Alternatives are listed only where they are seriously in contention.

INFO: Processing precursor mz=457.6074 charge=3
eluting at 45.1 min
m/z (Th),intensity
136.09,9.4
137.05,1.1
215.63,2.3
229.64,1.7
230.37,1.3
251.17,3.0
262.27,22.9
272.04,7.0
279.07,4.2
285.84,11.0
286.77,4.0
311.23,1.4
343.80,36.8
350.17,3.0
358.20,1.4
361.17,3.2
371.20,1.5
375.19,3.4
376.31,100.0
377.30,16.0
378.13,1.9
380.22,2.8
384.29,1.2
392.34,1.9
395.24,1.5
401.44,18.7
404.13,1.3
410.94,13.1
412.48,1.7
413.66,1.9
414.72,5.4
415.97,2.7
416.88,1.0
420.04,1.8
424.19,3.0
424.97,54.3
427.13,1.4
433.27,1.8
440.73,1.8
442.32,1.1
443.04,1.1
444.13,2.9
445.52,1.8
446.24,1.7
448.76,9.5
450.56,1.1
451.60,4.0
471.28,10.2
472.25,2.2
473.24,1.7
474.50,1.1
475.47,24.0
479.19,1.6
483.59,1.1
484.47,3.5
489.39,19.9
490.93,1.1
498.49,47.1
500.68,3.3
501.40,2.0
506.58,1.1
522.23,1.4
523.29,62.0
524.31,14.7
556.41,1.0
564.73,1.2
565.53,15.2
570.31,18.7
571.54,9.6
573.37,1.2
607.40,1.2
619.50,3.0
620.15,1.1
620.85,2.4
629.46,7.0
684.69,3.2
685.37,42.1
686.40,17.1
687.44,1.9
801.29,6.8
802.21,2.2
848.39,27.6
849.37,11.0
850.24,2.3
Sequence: (+229.16)-QLVDYFK(+229.16) - 99%
Modifications: a TMT 6/10/11-plex tag on the N-terminus and a TMT 6/10/11-plex tag on K7
Molecular formula: C60[13C]8H105N11[15N]2O16
Monoisotopic mass: 1369.8011 Da
Precursor error: -0.6 ppm
Explained intensity: 69%
Bonds covered: 5 of 6
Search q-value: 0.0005
Organism: Homo sapiens
Stretches of unproven order: Q1-L2
Identified fragments: 376.31 = y1, 523.29 = y2, 424.97 = b5++, 498.49 = b6++, 685.37 = b4, 848.39 = b5, 262.27 = y2++, 489.39 = b6-H2O++, 401.44 = y4++, 570.31 = b3, 686.40 = y3, 377.30 = y1 M+1, 524.31 = y2 M+1, 849.37 = b5 M+1, 285.84 = b3++, 471.28 = b2, 136.09 = imm(Y), 801.29 = y4, 802.21 = y4 M+1, 472.25 = b2 M+1, 687.44 = y3 M+1

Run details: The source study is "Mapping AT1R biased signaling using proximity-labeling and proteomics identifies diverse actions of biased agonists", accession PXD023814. Sample source (organism): Homo sapiens. Doxycycline-induced AT1R-APEX cells, biotin-phenol/H2O2 labeling, TCA precipitation, streptavidin enrichment, LysC/trypsin on-bead digestion, SL-TMT labeling and pooling, Sep-Pak C18; Orbitrap Fusion / Fusion Lumos LC-MS/MS. Protease used: trypsin. The data were collected using CID fragmentation. Fragment m/z values are accurate only to about 0.5.